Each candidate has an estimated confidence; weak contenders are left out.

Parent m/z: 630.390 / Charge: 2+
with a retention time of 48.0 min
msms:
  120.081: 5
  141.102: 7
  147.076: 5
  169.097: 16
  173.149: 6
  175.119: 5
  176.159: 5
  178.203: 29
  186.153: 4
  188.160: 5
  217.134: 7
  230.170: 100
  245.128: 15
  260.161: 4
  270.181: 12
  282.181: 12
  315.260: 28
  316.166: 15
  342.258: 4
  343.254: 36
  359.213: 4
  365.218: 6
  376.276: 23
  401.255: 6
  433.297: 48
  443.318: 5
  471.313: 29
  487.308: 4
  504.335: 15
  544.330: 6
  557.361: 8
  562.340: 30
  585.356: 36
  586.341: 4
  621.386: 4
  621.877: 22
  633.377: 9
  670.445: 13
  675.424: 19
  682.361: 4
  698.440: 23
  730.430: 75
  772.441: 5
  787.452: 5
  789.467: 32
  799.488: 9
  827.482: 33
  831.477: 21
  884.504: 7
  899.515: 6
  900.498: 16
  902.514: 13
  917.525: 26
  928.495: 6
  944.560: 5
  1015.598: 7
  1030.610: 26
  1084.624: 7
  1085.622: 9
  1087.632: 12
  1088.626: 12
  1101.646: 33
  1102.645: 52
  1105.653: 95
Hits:
1. [+229.1629]-LQNLEGK[+229.1629]	0.99
Chemical formula: C50[13C]8H100N12[15N]2O16; Theoretical neutral mass: 1258.7651 Da; Cleavages seen: 6 of 6; Order not shown by the fragments: none
Fragment annotation:
376.276 y1
433.297 y2
562.340 y3
675.424 y4
789.467 y5
917.525 y6
343.254 b1
471.313 b2
585.356 b3
698.440 b4
827.482 b5
884.504 b6
544.330 y3-H2O
772.441 y5-NH3
899.515 y6-H2O
900.498 y6-NH3
315.260 a1
443.318 a2
557.361 a3
670.445 a4
799.488 a5
621.386 prec-H2O²⁺
621.877 prec-NH3²⁺
230.170 cleaved tag

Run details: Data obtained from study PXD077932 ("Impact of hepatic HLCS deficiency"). Sample source (organism): Mus musculus. Sample conditions: run type: fraction series; material: liver; genotype: Hlcs floxed; time: 24 h fasted; tmt mix: eGFP-injected control and iCre-injected Hlcs liver knockout; fraction: 7. The peptides come from proteins digested with trypsin. Instrument and fragmentation method: Orbitrap Fusion Lumos, HCD.